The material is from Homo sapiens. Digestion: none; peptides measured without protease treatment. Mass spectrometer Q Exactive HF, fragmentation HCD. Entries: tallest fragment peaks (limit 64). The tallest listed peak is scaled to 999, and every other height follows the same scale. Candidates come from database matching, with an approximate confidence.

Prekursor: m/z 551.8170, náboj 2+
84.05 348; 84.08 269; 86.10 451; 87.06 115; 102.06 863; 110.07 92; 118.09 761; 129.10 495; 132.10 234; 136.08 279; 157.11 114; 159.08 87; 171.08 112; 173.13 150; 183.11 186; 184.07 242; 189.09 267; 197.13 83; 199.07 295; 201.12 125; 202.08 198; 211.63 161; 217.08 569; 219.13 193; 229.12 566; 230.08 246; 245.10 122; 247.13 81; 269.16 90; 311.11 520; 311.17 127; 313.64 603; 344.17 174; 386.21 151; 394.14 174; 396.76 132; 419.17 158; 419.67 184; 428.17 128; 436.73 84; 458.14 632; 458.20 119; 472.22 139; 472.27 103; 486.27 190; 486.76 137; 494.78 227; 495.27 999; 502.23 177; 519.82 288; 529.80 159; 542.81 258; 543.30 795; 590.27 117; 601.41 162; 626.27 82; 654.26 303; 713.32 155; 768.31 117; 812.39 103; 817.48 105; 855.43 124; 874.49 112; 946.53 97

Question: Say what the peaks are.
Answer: 132.10 (y1), 601.41 (y5), 817.48 (y7), 946.53 (y8), 502.23 (b4), 386.21 (b6^2+), 436.73 (b7^2+), 486.27 (b8^2+), 855.43 (b7-NH3), 542.81 (p-H2O^2+), 543.30 (p-NH3^2+), 84.05 (imm(E-H2O)), 86.10 (imm(L/I)), 102.06 (imm(E))

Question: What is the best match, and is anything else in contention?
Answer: RESELRTVL
Confidence: high

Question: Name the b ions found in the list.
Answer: b4, b6, b7 and b8.

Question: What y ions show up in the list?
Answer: y1, y5, y7 and y8.

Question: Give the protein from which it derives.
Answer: Protein MMS22-like (MMS22L, Q6ZRQ5), residues 661 to 669.

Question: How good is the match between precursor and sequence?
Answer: Calculated m/z 551.8144 implies an error of +4.7 ppm.